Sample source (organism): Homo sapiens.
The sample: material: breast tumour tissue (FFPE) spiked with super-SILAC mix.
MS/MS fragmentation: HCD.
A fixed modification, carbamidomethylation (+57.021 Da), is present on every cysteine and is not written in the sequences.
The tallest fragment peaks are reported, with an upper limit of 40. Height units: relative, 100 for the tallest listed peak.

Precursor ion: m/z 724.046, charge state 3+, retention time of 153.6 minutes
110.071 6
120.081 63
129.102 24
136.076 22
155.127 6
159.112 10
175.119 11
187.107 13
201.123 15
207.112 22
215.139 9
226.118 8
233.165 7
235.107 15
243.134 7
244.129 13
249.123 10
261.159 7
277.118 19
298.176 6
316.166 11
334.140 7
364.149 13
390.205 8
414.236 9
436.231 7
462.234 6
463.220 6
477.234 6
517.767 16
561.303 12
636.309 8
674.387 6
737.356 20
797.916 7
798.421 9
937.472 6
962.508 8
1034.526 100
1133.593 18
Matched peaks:
937.47 → y8
1034.53 → y9 +P
517.77 → y9 2+
1133.59 → y10 +V
797.92 → y14 2+
187.11 → b2 +VS
463.22 → b4 +FE
316.17 → b3-H2O
159.11 → a2
207.11 → SF-CO internal
215.14 → EL-CO internal
233.17 → LF-CO internal
235.11 → SF internal
243.13 → EL internal
244.13 → DK internal
249.12 → FE-CO internal
261.16 → LF internal
277.12 → FE internal
334.14 → FAD internal
364.15 → SFE internal
390.21 → FEL internal
414.24 → ADKV internal
462.23 → FADK internal
477.23 → SFEL internal
120.08 → imm(F)
798.42 → y14 2+ iso1
Peptide call: VSFELFADKVPKTAEN[+0.9840]FRA
P(correct): 90%
Calculated mass: 2169.1106 Da; Backbone bonds with an ion: 6 of 18; Protein match: Peptidyl-prolyl cis-trans isomerase A (PPIA, P62937); Protein positions: 20-38; Species: Homo sapiens; Neutral mass: 2169.116 Da